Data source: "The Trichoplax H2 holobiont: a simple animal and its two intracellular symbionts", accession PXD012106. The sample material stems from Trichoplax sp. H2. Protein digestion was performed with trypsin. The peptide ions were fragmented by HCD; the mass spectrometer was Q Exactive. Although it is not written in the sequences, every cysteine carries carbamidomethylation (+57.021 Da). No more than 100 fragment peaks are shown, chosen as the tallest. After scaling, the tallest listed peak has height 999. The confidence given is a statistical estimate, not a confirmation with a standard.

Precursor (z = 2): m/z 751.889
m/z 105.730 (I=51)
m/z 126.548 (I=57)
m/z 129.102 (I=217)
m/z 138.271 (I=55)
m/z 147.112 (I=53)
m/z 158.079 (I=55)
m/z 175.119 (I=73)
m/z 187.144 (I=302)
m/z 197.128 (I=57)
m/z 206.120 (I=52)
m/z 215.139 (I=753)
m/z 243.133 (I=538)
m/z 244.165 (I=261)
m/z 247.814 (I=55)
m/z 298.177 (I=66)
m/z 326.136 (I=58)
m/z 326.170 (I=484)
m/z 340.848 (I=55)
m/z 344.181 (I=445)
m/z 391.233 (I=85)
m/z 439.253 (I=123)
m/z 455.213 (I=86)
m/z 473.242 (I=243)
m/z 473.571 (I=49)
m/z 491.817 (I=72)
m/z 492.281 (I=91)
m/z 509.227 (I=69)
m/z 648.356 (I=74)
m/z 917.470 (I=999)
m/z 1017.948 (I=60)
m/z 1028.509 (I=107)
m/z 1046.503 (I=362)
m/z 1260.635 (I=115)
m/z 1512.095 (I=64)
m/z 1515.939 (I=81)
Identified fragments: 147.112: y1 +K, 244.165: y2 +P, 391.233: y3 +F, 492.281: y4 +T, 917.470: y9, 1046.503: y10 +E, 1260.635: y12 +TI, 243.133: b2 +IE, 344.181: b3 +T, 129.102: y1-H2O, 1028.509: y10-H2O, 326.170: b3-H2O, 439.253: b4-H2O, 215.139: a2
Leading candidate: IETIEPGDGVTFPK
Match probability: 99%
PTMs: none | Formula: C68H107N15O23 | Calculated monoisotopic mass: 1501.7664 Da | Intensity explained: 73% | Bond coverage: 8 of 13 | Residues whose order the peaks leave open: I1-E2, P6-V10